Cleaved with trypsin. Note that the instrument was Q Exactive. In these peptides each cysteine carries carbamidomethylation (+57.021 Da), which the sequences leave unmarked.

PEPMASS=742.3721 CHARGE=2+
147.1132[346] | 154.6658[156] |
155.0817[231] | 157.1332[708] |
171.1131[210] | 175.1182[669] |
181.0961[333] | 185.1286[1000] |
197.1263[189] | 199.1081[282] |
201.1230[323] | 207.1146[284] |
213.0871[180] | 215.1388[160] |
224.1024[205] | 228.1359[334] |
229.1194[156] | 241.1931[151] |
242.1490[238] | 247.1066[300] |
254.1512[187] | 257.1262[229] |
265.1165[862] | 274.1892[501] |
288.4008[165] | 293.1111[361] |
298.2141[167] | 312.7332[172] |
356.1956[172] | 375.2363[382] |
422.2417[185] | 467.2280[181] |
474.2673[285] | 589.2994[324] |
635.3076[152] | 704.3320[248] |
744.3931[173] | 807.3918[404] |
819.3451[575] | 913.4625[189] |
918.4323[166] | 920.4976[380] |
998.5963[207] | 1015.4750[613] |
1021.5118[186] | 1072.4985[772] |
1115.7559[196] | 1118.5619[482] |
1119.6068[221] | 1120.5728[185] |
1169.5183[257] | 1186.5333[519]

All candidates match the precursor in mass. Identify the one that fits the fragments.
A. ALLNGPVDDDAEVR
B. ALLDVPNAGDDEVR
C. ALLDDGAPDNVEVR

A, ALLNGPVDDDAEVR.

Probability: 99%
Matched peaks: internal-GP at 155.0817, a2 at 157.1332, y1 at 175.1182, b2 at 185.1286, internal-EV-CO at 201.1230, internal-LN at 228.1359, internal-EV at 229.1194, internal-GPV at 254.1512, y2 at 274.1892, b3 at 298.2141, y4 at 474.2673, y5 at 589.2994, y6 at 704.3320, y7 at 819.3451, y8 at 918.4323, y9 at 1015.4750, y10 at 1072.4985, y11-NH3 at 1169.5183, y11 at 1186.5333